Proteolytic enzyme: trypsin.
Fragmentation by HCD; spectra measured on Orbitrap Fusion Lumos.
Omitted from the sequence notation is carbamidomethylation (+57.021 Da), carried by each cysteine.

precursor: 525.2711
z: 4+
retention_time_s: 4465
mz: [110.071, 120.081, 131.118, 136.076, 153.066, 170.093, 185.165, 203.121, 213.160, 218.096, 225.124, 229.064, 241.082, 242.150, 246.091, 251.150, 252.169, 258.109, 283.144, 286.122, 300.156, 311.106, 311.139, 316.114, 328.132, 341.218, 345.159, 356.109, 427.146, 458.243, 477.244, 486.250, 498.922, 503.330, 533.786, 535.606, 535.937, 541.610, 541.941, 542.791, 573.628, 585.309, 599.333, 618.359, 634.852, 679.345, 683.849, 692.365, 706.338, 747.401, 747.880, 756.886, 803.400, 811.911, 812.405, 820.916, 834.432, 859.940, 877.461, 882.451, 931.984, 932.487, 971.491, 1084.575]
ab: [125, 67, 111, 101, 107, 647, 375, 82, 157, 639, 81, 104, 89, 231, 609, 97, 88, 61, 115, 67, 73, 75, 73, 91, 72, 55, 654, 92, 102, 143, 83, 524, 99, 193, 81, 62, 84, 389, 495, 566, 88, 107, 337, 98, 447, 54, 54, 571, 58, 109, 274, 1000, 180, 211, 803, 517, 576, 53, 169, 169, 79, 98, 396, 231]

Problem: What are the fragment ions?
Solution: 503.330: y4, 252.169: y4++, 618.359: y5, 747.401: y6, 834.432: y7, 971.491: y8, 486.250: y8++, 1084.575: y9, 542.791: y9++, 599.333: y10++, 634.852: y11++, 692.365: y12++, 756.886: y13++, 820.916: y14++, 877.461: y15++, 585.309: y15+++, 246.091: b2, 345.159: b3, 458.243: b4, 477.244: y8-H2O++, 533.786: y9-H2O++, 683.849: y12-NH3++, 747.880: y13-H2O++, 811.911: y14-H2O++, 812.405: y14-NH3++, 229.064: b2-NH3, 328.132: b3-NH3, 218.096: a2, 185.165: int(VL-CO), 213.160: int(VL), 242.150: int(LQ), 251.150: int(LH), 258.109: int(QE), 300.156: int(DAI), 316.114: int(EDA), 341.218: int(VLQ), 110.071: immonium H

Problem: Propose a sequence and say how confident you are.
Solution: NMVLQEDAILHSEDSLRK
Assignment confidence: confident

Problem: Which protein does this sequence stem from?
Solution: BLOC-1-related complex subunit 7 (Borcs7, Q9CRC6), residues 54 to 71.

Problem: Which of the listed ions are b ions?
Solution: b2, b3 and b4.

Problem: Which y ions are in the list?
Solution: y4, y5, y6, y7, y8, y9, y10, y11, y12, y13, y14 and y15.